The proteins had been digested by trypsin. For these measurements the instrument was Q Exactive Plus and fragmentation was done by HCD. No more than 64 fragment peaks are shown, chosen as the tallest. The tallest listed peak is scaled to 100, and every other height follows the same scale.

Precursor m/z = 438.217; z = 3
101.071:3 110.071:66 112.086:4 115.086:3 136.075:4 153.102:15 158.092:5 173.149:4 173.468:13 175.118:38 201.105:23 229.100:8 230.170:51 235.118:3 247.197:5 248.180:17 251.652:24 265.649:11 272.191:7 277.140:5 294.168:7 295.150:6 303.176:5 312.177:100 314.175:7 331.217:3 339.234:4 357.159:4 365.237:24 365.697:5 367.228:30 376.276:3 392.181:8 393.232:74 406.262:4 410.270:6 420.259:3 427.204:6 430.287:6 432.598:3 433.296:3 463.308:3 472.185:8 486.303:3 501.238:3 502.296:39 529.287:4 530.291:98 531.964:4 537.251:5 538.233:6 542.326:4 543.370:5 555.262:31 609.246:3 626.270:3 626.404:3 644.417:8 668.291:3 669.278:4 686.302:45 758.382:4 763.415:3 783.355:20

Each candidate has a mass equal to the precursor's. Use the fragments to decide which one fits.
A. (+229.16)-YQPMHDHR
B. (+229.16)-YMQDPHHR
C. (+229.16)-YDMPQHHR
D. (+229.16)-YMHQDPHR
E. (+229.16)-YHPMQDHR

Selected: E, (+229.16)-YHPMQDHR. Counting the matched b and y ions gives 5 for A, 4 for B, 4 for C, 4 for D and 13 for E.

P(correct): 99%
Fragment annotation:
312.177	y2
530.291	b2
393.232	b1
110.071	imm H
230.170	whole tag
686.302	y5
502.296	a2
175.118	y1
555.262	y4
365.237	a1
201.105	int PM-CO
783.355	y6
265.649	b2^2
392.181	y6^2
472.185	int PMQD
229.100	int PM
294.168	y2-H2O
314.175	b3^2
427.204	y3
295.150	y2-NH3
538.233	y4-NH3
537.251	y4-H2O
158.092	y1-NH3
669.278	y5-NH3
136.075	imm Y
357.159	int PMQ
758.382	b4
112.086	imm R-NH3
501.238	b6^2
235.118	int HP
101.071	imm Q
609.246	int PMQDH
668.291	y5-H2O